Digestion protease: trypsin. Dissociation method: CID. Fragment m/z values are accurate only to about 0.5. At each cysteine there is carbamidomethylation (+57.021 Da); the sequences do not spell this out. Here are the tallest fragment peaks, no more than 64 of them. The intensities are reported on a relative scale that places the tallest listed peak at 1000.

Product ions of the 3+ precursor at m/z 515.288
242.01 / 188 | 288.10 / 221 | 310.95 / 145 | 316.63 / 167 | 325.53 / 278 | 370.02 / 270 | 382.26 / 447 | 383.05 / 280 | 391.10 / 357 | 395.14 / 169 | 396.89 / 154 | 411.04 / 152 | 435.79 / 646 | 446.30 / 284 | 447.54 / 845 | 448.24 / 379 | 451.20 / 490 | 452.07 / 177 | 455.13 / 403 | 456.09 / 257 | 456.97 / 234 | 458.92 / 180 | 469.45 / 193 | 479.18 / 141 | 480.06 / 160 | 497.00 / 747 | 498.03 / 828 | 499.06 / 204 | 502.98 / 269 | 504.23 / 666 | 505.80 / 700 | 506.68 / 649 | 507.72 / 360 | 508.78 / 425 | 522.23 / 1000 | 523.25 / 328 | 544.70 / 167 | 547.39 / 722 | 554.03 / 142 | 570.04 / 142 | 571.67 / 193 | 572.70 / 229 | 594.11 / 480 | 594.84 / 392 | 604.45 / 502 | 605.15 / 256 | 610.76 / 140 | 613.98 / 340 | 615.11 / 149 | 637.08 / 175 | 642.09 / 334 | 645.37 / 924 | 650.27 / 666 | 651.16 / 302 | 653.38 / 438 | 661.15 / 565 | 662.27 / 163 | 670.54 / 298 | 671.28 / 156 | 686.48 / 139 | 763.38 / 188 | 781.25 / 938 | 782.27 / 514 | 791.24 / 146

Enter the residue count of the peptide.
It contains 13 residues.

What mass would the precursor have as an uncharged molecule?
That works out to 1542.842 Da: (m/z − 1.00728) × 3.

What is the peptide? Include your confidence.
IPDDLVQIQAYIR
Probability: 99%

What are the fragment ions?
288.10 = y2, 382.26 = y6²⁺ or b7-H2O²⁺, 391.10 = b7²⁺, 446.30 = y7²⁺, 447.54 = b8²⁺, 451.20 = y3, 452.07 = y3 M+1, 504.23 = y4-H2O, 522.23 = y4, 523.25 = y4 M+1, 547.39 = b10²⁺, 650.27 = y5, 651.16 = y5 M+1, 653.38 = b6, 763.38 = y6, 781.25 = b7, 782.27 = b7 M+1